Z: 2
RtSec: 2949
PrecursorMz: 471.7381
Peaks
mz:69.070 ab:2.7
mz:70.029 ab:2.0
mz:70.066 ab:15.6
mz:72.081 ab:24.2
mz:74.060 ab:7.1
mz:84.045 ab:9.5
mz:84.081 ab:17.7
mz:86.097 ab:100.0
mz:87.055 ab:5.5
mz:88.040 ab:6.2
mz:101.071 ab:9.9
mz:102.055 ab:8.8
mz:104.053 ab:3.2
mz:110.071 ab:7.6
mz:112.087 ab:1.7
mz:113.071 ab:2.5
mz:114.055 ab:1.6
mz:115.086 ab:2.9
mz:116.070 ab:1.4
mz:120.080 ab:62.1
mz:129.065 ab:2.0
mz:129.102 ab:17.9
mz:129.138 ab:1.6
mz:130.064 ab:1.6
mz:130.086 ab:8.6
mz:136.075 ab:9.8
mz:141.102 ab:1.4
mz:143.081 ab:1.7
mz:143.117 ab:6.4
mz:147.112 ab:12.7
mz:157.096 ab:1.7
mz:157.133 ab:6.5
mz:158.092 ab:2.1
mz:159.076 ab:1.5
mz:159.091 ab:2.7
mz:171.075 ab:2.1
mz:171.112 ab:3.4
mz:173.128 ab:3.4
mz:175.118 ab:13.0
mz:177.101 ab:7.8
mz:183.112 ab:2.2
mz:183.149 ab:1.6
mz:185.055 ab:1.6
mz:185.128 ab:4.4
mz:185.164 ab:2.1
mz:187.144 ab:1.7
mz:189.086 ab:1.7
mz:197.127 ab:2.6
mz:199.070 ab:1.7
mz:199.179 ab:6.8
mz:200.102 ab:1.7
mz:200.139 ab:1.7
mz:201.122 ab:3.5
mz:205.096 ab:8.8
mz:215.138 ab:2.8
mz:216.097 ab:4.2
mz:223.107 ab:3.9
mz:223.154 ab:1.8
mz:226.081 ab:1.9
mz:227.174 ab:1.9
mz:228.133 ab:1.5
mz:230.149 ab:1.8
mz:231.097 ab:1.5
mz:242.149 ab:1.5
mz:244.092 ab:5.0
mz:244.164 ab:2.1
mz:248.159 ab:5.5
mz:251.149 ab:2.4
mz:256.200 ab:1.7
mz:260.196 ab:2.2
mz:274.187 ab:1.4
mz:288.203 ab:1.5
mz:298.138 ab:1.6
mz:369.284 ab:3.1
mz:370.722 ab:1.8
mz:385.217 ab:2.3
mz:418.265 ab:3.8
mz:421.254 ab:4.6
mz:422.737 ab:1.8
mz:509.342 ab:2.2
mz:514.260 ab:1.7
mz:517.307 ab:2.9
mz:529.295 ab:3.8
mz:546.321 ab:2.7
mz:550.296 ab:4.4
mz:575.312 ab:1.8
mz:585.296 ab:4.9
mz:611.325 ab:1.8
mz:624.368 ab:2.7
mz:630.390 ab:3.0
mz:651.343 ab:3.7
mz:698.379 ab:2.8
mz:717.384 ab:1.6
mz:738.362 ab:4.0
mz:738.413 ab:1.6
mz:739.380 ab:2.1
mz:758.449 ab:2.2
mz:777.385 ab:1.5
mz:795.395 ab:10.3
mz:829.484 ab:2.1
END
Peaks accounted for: 175.118: y1+ | 274.187: y2+ | 421.254: y3+ | 550.296: y4+ | 651.343: y5+ | 795.395: y7+ | 205.096: b2+ | 158.092: y1-NH3+ | 777.385: y7-H2O+ | 177.101: a2+ | 72.081: immonium V | 74.060: immonium T | 84.045: immonium E-H2O | 102.055: immonium E | 112.087: immonium R-NH3 | 120.080: immonium F
Top candidate: FGSTEFVR (confidence 0.99)
Elemental formula: C43H63N11O13
Calculated monoisotopic mass: 941.4607 Da
Share of listed intensity explained: 30%
Backbone bonds with an ion: 7 of 7
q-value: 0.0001
Protein's organism: Sparus aurata
Observed mass: 941.462 Da

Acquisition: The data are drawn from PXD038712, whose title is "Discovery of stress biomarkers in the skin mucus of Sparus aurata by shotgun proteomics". In terms of species, the sample is from Sparus aurata. Sample details: material: skin mucus; treatment: hypoxia. Proteins were digested with trypsin. MS used: Q Exactive.